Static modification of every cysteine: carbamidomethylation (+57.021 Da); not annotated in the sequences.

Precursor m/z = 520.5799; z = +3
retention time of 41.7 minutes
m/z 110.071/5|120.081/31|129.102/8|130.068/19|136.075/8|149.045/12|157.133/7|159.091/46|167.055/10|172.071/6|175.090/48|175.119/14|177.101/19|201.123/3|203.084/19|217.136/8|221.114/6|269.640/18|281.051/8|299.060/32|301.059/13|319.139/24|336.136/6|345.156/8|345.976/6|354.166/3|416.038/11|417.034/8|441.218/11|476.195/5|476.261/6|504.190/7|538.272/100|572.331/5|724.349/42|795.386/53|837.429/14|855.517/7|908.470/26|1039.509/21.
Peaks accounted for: 175.12 [y1 +R]; 441.22 [y3 +HE]; 221.11 [y3 2+]; 538.27 [y4 +P]; 269.64 [y4 2+]; 724.35 [y5 +W]; 795.39 [y6 +A]; 908.47 [y7 +L]; 1039.51 [y8 +M]; 203.08 [b2 +MA]; 354.17 [y5-NH3 2+]; 504.19 [b5-NH3]; 175.09 [a2]; 172.07 [internal-NG]; 319.14 [internal-NGF]; 336.14 [internal-GFM]; 110.07 [imm(H)]; 120.08 [imm(F)]; 159.09 [imm(W)]
Possible identities:
1. MANGFMLAWPHER (prob. 0.99)
Modifications: none; Calculated mass: 1558.7173 Da; Explained intensity: 69%; Measured neutral mass: 1558.718 Da

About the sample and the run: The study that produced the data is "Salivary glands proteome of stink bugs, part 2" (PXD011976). Species of origin: Nezara viridula. Recorded for this sample: material: salivary glands; sex and stage: mature female; extract: soluble protein extract, trypsin digest. Enzymatic digestion was performed using trypsin. Instrument for these spectra: Q Exactive Plus.